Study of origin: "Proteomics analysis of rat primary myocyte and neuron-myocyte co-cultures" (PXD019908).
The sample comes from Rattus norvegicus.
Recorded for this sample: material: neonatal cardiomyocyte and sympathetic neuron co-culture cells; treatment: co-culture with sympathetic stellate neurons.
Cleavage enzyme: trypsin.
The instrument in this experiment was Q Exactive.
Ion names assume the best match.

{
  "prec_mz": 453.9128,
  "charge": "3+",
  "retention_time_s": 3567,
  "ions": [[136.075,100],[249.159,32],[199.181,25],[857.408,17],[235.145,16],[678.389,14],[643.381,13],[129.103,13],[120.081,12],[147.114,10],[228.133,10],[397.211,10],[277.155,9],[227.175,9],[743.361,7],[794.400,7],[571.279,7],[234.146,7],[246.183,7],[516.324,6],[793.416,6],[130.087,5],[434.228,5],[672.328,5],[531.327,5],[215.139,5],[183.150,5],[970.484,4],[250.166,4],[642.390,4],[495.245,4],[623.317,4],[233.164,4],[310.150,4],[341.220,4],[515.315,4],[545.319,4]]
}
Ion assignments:
| m/z | ion |
|---|---|
| 147.114 | y1 +K |
| 234.146 | y2 +S |
| 434.228 | y4 +AE |
| 571.279 | y5 +H |
| 672.328 | y6 +T |
| 743.361 | y7 +A |
| 857.408 | y8 +N |
| 970.484 | y9 +L |
| 277.155 | b2 +YL |
| 129.103 | y1-H2O |
| 130.087 | y1-NH3 |
| 249.159 | a2 |
| 199.181 | int LI-CO |
| 227.175 | int LI |
| 228.133 | int LN |
| 310.150 | int ATH |
| 341.220 | int ILN |
| 136.075 | imm. Y |
Call: YLILNATHAESK, 0.99
Mods: none; Precursor error: -2.1 ppm; Species: Rattus norvegicus; Neutral mass: 1358.717 Da; Order not fixed by the main ion series: Y1-L2, A9-E10